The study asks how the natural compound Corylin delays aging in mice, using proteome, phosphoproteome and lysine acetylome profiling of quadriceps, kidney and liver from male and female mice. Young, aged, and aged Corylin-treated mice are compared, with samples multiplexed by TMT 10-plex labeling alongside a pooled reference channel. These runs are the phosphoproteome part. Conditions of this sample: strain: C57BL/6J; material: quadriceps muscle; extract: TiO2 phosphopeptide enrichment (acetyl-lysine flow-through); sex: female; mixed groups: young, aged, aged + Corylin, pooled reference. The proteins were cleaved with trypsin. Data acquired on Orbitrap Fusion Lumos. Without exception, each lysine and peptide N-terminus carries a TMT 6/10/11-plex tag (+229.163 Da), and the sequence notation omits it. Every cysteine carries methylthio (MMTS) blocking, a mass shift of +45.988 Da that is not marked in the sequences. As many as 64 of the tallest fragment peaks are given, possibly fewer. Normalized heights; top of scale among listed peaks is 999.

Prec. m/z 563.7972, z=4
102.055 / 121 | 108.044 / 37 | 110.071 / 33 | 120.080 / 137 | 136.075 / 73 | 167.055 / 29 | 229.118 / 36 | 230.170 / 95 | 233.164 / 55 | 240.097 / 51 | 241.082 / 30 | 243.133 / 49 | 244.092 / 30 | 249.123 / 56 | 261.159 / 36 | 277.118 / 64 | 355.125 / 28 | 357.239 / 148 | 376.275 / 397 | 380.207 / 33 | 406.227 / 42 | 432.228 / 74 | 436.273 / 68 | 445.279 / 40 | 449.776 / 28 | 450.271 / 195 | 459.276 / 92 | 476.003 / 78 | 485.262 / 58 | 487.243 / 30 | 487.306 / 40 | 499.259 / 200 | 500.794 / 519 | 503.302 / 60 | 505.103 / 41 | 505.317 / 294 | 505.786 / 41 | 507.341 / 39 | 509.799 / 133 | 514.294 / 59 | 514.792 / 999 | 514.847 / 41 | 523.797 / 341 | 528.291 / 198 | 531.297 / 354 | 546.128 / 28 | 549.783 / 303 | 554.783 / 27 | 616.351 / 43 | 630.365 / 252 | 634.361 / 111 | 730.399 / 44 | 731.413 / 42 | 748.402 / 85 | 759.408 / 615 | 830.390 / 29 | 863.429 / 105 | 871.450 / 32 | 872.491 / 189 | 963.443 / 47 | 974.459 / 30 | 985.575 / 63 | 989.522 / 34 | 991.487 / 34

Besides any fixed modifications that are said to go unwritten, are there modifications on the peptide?
No, there is none to report.

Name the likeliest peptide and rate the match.
DSVVEILFEQDNEEK
ID confidence: very high

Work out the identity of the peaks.
102.055 [E immonium]; 120.080 [F immonium]; 230.170 [intact tag]; 376.275 [y1]; 432.228 [b2]; 487.243 [y6-H2O^2]; 487.306 [y2-H2O]; 503.302 [a3]; 505.317 [y2]; 531.297 [b3]; 616.351 [y3-H2O]; 630.365 [b4]; 634.361 [y3]; 730.399 [y4-H2O]; 731.413 [a5]; 748.402 [y4]; 759.408 [b5]; 863.429 [y5]; 872.491 [b6]; 974.459 [y6-NH3]; 985.575 [b7]; 991.487 [y6]

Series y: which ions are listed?
y1, y2, y3, y4, y5 and y6.

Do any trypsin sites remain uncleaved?
None present.

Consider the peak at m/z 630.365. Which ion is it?
You are looking at b4 at m/z 630.365, which corresponds to the first 4 residues (DSVV), charge 1+.

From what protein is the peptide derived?
Actin-related protein 10 (Actr10, Q9QZB7), residues 264 to 278.